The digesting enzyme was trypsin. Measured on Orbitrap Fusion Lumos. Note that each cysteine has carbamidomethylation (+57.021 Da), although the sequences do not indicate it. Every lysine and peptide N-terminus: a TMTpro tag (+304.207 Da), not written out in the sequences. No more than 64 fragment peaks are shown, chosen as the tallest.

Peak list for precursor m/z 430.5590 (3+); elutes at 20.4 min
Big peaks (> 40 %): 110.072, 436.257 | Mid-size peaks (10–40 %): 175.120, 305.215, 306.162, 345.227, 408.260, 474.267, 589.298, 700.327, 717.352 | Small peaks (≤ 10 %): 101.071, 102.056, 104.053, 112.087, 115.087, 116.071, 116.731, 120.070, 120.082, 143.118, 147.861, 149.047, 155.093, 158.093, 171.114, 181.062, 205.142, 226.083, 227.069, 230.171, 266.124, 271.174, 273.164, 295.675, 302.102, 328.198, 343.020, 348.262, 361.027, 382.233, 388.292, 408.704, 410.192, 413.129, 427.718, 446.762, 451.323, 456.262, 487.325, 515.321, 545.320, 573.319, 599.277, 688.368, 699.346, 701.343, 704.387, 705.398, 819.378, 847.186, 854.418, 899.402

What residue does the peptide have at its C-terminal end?
Arginine (R)

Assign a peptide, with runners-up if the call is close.
MHQDEGLR
Confidence: 0.99
Other contenders: nothing close

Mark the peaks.
175.120 y(1), 345.227 y(3), 474.267 y(4), 589.298 y(5), 717.352 y(6), 854.418 y(7), 427.718 y(7)++, 436.257 b(1), 573.319 b(2), 408.704 b(4)++, 158.093 y(1)-NH3, 271.174 y(2)-NH3, 328.198 y(3)-NH3, 456.262 y(4)-H2O, 699.346 y(6)-H2O, 700.327 y(6)-NH3, 408.260 a(1), 545.320 a(2), 143.118 GL-CO internal, 171.114 GL internal, 266.124 HQ internal, 302.102 DEG internal, 101.071 imm. Q, 102.056 imm. E, 104.053 imm. M, 110.072 imm. H, 112.087 imm. R-NH3, 305.215 tag ion